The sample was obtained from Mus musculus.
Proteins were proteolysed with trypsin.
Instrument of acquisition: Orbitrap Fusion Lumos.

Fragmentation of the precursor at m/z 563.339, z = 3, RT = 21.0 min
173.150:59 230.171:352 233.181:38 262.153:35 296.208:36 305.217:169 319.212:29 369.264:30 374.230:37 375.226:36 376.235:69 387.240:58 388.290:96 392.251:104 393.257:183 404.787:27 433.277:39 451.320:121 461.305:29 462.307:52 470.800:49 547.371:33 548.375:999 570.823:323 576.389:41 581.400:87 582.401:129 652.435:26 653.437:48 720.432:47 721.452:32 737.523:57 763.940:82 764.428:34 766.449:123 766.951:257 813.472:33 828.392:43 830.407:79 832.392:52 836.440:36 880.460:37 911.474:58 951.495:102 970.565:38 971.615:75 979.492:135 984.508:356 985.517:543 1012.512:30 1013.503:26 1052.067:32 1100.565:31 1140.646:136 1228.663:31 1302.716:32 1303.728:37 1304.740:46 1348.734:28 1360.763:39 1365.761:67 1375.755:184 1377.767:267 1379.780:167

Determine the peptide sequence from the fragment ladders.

Since the precursor at m/z 563.339 has charge 3+, its neutral mass is 1686.995 Da.

Start at 19.018 (water plus a proton) and follow the y series from the C-terminus:
y1 451.320: +432.302 = K(+304.21)
y2 548.375: +97.055 = P
y4 720.432: +172.057 = possibly D + G
y5 880.460: +160.028 = C(+57.02)
y6 951.495: +71.035 = A
Remainder from the last y ion to MH+: 736.51 = K(+304.21) with the terminal +304.21

Reading from the N-terminal end, the b series starts at a proton (1.007):
b1 737.523: +736.516 = K(+304.21) with the terminal +304.21
b ion 1140.646: +403.123 = a gap, left open
MH+ - H2O - last b ion: 529.35 = possibly K(+304.21) + P

Together the steps give (tmtpro)-K(tmtpro)AC(cam)<gap 172.057>PK(tmtpro), with each open stretch written as its mass.

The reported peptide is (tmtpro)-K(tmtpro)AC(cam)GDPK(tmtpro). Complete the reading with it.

172.057 Da is GD, whose residues add up to 172.048.
Its calculated mass is 1686.991 Da, and the precursor gives 1686.995.

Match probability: 0.98
Interpreted peaks:
intact tag 305.217
b1²⁺ 369.264
b2²⁺ 404.787
y1 451.320
y2 548.375
b5²⁺ 570.823
y4 720.432
b1 737.523
y5 880.460
y6 951.495
b5 1140.646